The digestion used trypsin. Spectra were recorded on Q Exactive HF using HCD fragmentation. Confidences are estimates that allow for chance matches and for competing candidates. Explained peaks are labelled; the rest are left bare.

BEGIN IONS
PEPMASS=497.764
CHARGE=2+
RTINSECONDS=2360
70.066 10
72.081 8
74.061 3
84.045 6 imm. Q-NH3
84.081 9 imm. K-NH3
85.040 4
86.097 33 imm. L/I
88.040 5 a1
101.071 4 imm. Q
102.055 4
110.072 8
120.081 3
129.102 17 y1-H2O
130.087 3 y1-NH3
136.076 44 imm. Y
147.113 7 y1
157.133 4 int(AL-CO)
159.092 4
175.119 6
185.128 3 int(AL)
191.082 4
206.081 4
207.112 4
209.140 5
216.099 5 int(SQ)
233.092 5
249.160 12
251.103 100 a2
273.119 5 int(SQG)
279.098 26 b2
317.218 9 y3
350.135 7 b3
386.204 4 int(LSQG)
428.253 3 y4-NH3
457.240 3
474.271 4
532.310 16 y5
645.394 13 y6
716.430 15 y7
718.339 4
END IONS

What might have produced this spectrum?
DYALSQGLK (almost certain, 99%)

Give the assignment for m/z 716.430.
For m/z 716.430, the assignment is y7: the last 7 residues (ALSQGLK), charge 1+.

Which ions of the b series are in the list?
b2 and b3.